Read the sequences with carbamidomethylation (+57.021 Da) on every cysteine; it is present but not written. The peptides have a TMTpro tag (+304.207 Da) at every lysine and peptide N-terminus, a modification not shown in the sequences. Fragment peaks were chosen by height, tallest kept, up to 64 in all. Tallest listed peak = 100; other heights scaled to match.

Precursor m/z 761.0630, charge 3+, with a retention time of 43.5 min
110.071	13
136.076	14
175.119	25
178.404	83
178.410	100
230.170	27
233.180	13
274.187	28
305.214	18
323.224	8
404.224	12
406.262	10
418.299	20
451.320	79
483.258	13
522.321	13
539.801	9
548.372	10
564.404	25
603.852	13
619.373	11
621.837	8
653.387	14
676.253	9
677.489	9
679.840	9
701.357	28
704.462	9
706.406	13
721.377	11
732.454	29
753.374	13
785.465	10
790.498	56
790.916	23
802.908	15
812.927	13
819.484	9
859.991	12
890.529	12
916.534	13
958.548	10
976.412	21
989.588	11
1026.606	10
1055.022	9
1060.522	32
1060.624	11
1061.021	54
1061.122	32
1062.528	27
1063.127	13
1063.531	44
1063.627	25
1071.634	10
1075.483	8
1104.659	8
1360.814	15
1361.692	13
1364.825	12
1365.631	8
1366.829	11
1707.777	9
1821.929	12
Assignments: y6 (701.357) | y2 (274.187) | y1 (175.119) | b10++ (790.916) | y8 (976.412) | b1 (418.299) | whole tag (305.214) | immonium Y (136.076) | b8++ (653.387) | b7++ (603.852) | y4-NH3 (483.258) | b6++ (522.321) | b4-NH3 (785.465) | b6-NH3 (1026.606) | y14 (1707.777) | y9 (1075.483)
Putative peptide: LRPMLQYVCDNSPEVR 99%
Modifications: only the fixed ones | Chemical formula: C92[13C]7H162N26[15N]2O29S2 | Precursor error: -0.3 ppm | Explained intensity: 21% | Measured neutral mass: 2280.167 Da | Cleavage: one end was not made by the enzyme

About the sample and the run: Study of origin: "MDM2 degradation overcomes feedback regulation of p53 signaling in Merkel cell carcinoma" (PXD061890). The sample was sourced from Homo sapiens. Digestion was done with trypsin. Spectra were acquired by HCD fragmentation; the instrument was Orbitrap Fusion Lumos.